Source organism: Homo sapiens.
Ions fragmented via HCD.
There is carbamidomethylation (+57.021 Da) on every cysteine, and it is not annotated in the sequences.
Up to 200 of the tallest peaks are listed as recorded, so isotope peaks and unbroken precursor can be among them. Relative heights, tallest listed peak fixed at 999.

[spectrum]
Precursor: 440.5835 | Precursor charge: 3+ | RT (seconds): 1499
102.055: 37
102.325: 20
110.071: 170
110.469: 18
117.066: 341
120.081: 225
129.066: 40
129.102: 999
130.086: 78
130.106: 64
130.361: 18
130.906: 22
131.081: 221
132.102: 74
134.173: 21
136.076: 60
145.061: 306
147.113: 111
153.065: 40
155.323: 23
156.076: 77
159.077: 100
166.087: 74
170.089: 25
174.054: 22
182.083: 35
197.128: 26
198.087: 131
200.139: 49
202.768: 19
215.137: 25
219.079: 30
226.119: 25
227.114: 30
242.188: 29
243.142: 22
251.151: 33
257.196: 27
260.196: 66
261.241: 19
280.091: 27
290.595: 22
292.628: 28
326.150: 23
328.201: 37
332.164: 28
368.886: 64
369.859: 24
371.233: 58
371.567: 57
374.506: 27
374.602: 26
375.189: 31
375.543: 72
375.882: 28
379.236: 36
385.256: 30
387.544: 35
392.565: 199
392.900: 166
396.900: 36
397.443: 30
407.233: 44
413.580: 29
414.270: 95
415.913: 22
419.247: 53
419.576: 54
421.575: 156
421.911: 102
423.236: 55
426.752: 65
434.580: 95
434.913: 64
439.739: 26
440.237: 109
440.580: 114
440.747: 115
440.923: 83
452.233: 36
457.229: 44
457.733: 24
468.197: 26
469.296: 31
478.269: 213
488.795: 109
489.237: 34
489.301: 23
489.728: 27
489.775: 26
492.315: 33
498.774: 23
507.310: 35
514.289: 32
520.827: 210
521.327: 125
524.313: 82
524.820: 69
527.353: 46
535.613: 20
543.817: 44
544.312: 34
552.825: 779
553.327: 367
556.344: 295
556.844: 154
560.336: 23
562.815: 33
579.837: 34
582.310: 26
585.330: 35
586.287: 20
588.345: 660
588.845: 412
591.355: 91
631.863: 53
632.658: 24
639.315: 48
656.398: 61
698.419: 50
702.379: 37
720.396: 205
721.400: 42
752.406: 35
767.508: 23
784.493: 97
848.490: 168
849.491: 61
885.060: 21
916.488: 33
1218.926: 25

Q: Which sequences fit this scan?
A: GSAGAKKEIAM[Oxidation]IK - near certain, 99%

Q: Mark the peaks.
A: 102.055: imm. E; 117.066: a2; 129.066: internal AG; 129.102: y1-H2O; 130.086: y1-NH3; 130.106: y1-H2O M+1; 131.081: internal SA-CO; 145.061: b2; 147.113: y1; 159.077: internal SA; 198.087: b3-H2O; 200.139: internal AK; 219.079: internal AM[Oxidation]; 242.188: y2-H2O; 257.196: internal KK; 260.196: y2; 326.150: b5-H2O; 328.201: internal AGAK; 332.164: internal IAM[Oxidation]; 368.886: y10³⁺; 385.256: internal GAKK; 392.565: y11³⁺; 392.900: y11³⁺ M+1; 407.233: y3; 414.270: y4-CH4SO; 419.247: p-CH4SO³⁺; 421.575: y12³⁺; 421.911: y12³⁺ M+1; 434.580: p-H2O³⁺; 434.913: p-H2O³⁺ M+1; 440.580: p³⁺; 478.269: y4; 488.795: y8²⁺; 489.301: y8²⁺ M+1; 492.315: y9-CH4SO²⁺; 520.827: y10-CH4SO²⁺; 521.327: y10-CH4SO²⁺ M+1; 524.313: y9²⁺; 527.353: y5-CH4SO; 543.817: y10-H2O²⁺; 544.312: y10-NH3²⁺; 552.825: y10²⁺; 553.327: y10²⁺ M+1; 556.344: y11-CH4SO²⁺; 556.844: y11-CH4SO²⁺ M+1; 579.837: y11-NH3²⁺; 588.345: y11²⁺; 588.845: y11²⁺ M+1; 591.355: y5; 631.863: y12²⁺; 656.398: y6-CH4SO; 702.379: y6-H2O; 720.396: y6; 721.400: y6 M+1; 784.493: y7-CH4SO; 848.490: y7; 849.491: y7 M+1